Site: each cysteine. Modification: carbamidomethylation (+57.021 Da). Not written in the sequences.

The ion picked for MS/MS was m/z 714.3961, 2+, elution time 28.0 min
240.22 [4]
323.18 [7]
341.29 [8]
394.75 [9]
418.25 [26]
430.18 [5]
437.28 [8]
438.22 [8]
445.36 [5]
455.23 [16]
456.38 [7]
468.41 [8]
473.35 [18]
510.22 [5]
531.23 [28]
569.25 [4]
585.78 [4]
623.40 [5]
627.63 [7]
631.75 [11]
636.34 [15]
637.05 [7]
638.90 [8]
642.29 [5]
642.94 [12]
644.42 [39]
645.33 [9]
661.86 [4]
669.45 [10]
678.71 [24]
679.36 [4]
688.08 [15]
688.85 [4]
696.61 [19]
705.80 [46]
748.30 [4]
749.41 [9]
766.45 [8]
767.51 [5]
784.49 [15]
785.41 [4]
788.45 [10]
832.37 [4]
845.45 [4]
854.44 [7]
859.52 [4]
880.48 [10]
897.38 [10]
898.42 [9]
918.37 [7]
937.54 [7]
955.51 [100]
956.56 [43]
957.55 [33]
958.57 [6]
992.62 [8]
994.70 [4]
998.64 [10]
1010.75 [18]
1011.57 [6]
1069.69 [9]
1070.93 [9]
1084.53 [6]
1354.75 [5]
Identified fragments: y3+ = 418.25 | y4+ = 531.23 | y5+ = 644.42 | y8+ = 955.51 | y9+ = 1069.69 | y10++ = 585.78 | y11++ = 636.34 | b5+ = 473.35 | b8+ = 784.49 | b9+ = 897.38 | b10+ = 1010.75 | y8-H2O+ = 937.54 | b3-H2O+ = 240.22 | b4-H2O+ = 341.29 | b5-H2O+ = 455.23 | b8-H2O+ = 766.45 | b9-NH3+ = 880.48 | b10-H2O+ = 992.62 | a5+ = 445.36 | p-H2O++ = 705.80 | y5+ iso1 = 645.33 | b8+ iso1 = 785.41 | y8+ iso1 = 956.56 | b10+ iso1 = 1011.57
Peptide call: GVTTNPTILLNER [0.99]
Formula: C61H106N18O21; Mass error: -0.2 ppm; Bond coverage: 7 of 12; Precursor neutral mass: 1426.778 Da; Residues whose order the peaks leave open: G1-V2, P6-I8, N11-R13

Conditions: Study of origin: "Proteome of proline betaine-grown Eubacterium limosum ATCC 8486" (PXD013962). Derived from Eubacterium limosum. Sample conditions: strain: ATCC 8486; material: cells; medium: defined medium with 50 mM proline betaine; treatment: growth substrate proline betaine. Protease for the digest: trypsin. The data come from Orbitrap Fusion. Expect fragment mass errors of up to 0.5 m/z.